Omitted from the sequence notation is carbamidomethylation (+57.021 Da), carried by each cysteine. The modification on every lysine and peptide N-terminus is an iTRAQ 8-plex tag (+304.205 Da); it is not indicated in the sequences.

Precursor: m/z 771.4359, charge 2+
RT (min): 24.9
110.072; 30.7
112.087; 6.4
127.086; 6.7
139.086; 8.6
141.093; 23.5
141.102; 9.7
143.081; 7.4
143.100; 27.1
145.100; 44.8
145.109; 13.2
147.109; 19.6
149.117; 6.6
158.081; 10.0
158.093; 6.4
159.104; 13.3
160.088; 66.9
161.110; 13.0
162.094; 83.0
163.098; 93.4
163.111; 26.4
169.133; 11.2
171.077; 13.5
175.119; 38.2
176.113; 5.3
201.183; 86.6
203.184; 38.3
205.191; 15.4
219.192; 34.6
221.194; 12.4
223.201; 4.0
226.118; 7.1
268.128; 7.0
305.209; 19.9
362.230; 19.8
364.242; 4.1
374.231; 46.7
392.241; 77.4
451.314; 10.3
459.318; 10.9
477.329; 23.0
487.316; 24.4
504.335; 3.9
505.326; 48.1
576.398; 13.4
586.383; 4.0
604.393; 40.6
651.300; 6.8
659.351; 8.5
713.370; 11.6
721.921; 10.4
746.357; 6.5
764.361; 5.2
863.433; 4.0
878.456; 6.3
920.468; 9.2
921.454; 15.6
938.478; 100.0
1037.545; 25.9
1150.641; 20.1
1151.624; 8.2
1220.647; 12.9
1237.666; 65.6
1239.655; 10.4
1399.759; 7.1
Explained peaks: y1 = 175.119 | y7 = 713.370 | y9 = 938.478 | y10 = 1037.545 | y11 = 1150.641 | b1 = 392.241 | b2 = 505.326 | b3 = 604.393 | y1-NH3 = 158.093 | y9-H2O = 920.468 | y9-NH3 = 921.454 | b2-H2O = 487.316 | b3-H2O = 586.383 | b10-NH3 = 1237.666 | a2 = 477.329 | a3 = 576.398 | imm. H = 110.072 | imm. R-NH3 = 112.087
Peptide call: SIVPQGGSHSLR
Estimated probability: 0.90
Theoretical neutral mass: 1540.8628 Da
Mass error: -3.6 ppm
Bond coverage: 5 of 11
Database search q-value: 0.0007
Organism: Homo sapiens
Measured neutral mass: 1540.857 Da
Residues the ladder does not order: P4-Q5, G6-L11

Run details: The sample under study is from Homo sapiens. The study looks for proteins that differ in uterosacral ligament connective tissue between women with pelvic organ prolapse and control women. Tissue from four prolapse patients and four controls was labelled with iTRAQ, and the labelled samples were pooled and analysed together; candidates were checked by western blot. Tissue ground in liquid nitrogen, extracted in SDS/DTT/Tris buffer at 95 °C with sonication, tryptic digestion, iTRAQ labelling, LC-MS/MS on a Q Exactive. Experimental condition: material: uterosacral ligament connective tissue. The proteins had been digested by trypsin. The instrument was Q Exactive.